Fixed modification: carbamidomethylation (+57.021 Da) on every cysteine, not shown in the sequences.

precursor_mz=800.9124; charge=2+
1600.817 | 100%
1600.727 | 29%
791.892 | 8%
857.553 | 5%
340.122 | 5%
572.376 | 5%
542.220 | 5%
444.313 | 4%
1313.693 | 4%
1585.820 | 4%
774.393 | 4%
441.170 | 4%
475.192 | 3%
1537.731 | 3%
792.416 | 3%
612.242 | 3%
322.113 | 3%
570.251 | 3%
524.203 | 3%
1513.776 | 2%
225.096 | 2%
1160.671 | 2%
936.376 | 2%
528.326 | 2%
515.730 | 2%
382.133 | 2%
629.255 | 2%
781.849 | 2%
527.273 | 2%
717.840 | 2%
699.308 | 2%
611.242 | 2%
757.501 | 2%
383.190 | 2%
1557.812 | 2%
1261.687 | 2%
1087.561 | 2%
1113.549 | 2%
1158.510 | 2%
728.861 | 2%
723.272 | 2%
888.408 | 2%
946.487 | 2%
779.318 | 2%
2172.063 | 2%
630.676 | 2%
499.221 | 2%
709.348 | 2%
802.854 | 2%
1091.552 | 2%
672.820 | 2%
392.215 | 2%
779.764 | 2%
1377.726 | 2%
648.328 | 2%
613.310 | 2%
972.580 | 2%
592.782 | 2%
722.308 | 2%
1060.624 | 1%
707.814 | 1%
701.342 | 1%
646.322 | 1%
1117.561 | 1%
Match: SHDTTSN[+0.9840]TLAQLLAK
Conf.: 98%
Calculated mass: 1599.8104 Da | Precursor mass error: -0.1 ppm | Explained intensity: 57% | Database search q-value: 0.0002 | Residues the ladder does not order: T8-A10, L12-K15
Labelled peaks:
| m/z | ion |
|---|---|
| 225.096 | b2 |
| 322.113 | b3-H2O |
| 340.122 | b3 |
| 441.170 | b4 |
| 444.313 | y4 |
| 524.203 | b5-H2O |
| 542.220 | b5 |
| 570.251 | b11-H2O²⁺ |
| 572.376 | y5 |
| 611.242 | b6-H2O |
| 629.255 | b6 |
| 791.892 | p-H2O²⁺ |
| 857.553 | y8 |
| 972.580 | y9 |
| 1160.671 | y11 |
| 1261.687 | y12 |
| 1513.776 | y14 |
| 1600.817 | p |

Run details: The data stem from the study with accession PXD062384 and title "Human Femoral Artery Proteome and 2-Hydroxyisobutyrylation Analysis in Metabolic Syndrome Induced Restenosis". This one is from Homo sapiens. enzyme=trypsin. The measurements were made on timsTOF Pro. Fragment peaks have been charge-reduced to 1+ wherever their charge could be determined.